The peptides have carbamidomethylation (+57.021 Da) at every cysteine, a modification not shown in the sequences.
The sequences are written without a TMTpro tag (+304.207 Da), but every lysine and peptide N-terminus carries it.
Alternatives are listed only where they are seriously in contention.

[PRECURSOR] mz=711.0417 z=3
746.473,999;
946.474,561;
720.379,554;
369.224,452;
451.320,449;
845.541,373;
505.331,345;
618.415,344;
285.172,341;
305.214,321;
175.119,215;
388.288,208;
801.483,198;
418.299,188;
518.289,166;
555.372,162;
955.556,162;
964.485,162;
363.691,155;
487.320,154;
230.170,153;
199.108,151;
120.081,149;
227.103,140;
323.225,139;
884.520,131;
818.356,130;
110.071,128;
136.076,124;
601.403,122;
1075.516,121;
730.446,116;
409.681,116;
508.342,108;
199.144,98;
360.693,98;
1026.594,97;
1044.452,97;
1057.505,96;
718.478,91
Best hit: LSLQVIEPEPGQS[+79.9663]PPR
Reliability: 0.99
Calculated monoisotopic mass: 2130.1047 Da
Precursor mass error: -0.7 ppm
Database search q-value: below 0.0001
Measured neutral mass: 2130.103 Da
Ion assignments:
175.119 y1
199.108 int EP-CO
227.103 int EP
305.214 tag ion
360.693 y7-H3PO4^2
369.224 y3
409.681 y7^2
418.299 b1
487.320 b2-H2O
505.331 b2
618.415 b3
718.478 a4
720.379 y7-H3PO4
746.473 b4
818.356 y7
845.541 b5
946.474 y9-H3PO4
1044.452 y9
1075.516 y10-H3PO4

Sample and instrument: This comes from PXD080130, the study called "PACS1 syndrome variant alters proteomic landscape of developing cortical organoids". The sample material stems from Homo sapiens. Conditions of this sample: material: cortical organoids. Protein digestion was performed with trypsin. The instrument in this experiment was Orbitrap Fusion Lumos; ions were fragmented by HCD.